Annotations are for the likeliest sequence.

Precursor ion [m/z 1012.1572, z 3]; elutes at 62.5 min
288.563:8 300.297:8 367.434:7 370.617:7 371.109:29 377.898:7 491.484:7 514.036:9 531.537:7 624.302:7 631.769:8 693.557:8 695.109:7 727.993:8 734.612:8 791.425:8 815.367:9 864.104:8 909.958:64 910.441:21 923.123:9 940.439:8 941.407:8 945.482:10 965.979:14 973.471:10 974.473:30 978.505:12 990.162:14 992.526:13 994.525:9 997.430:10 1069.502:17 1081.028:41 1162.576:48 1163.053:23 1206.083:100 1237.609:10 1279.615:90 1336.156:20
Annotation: 624.30 b5, 909.96 y15²⁺, 965.98 y16-NH3²⁺, 974.47 y16²⁺, 1069.50 b9-H2O, 1081.03 y18²⁺, 1162.58 y19²⁺, 1206.08 y20²⁺, 1279.62 y21²⁺, 1336.16 y22²⁺
Candidate: EYALFSYNVEPIYQHSYTGYYVLSK
Est. probability: 90%
Close rivals: nothing close
Precursor mass error: +2.0 ppm | Share of listed intensity explained: 58% | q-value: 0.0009 | Species: Homo sapiens | Precursor neutral mass: 3033.450 Da | Order not shown by the fragments: E1-A3, N8-V9, P11-K25

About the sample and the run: This sample is of Homo sapiens origin. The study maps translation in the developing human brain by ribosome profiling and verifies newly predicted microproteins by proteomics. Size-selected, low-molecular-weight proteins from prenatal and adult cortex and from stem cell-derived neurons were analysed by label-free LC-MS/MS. Proteins were subjected to digestion with trypsin. Spectra were acquired by CID fragmentation; the instrument was LTQ Orbitrap Velos.